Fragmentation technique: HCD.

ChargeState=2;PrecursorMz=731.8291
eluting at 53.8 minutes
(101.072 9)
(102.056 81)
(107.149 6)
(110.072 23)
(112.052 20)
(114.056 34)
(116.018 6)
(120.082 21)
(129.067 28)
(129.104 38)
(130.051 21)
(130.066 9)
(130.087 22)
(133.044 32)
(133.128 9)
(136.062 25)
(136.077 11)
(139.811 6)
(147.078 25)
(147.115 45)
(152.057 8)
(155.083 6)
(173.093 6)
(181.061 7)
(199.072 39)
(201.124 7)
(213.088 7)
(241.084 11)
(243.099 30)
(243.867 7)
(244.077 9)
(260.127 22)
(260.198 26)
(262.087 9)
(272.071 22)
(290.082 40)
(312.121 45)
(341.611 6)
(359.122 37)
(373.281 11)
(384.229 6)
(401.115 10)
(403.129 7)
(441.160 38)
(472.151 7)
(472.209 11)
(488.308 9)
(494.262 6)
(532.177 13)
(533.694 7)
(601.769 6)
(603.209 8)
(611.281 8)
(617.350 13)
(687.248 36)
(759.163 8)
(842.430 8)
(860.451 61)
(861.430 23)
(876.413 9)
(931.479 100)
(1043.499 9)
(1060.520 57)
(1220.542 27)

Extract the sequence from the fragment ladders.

The uncharged mass of the precursor at m/z 731.8291 (2+) is 1461.644 Da.

y series, read from the C-terminus, beginning at water plus a proton (19.018):
y1 147.115: +128.097 = K
y2 260.198: +113.083 = L/I
y3 373.281: +113.083 = L/I
y4 488.308: +115.027 = D
y5 617.350: +129.042 = E
y7 860.451: +243.101 = a mass that would fit D + Q, or E + N, or G + W
y8 931.479: +71.028 = A
y9 1060.520: +129.041 = E
y10 1220.542: +160.022 = C(+57.02)
From the last y ion up to MH+: 242.11 = a mass that would fit E + L/I, or N + Q

b ions read from the N-terminal end; the starting point is a proton (1.007):
b1 114.056: +113.049 = A with the terminal +42.01
b2 243.099: +129.043 = E
b3 403.129: +160.030 = C(+57.02)
b4 532.177: +129.048 = E
b5 603.209: +71.032 = A

Sequence with mass gaps: [+42.0106]-AEC[+57.0215]EA[243.101]EDLLK. L stands for leucine or isoleucine, which have the same mass.

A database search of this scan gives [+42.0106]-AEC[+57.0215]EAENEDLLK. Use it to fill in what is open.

EN weighs 243.086, for the gap of 243.101.
Peptide mass: 1461.629 Da (calculated).

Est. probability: 0.99
Ion assignments: 102.056 immonium E; 114.056 b(1); 129.104 y(1)-H2O; 130.087 y(1)-NH3; 133.044 immonium C(cam); 147.115 y(1); 243.099 b(2); 260.198 y(2); 359.122 NED internal; 373.281 y(3); 403.129 b(3); 472.209 NEDL internal; 488.308 y(4); 532.177 b(4); 601.769 y(10)-H2O(2+); 603.209 b(5); 617.350 y(5); 842.430 y(7)-H2O; 860.451 y(7); 931.479 y(8); 1043.499 y(9)-NH3; 1060.520 y(9); 1220.542 y(10)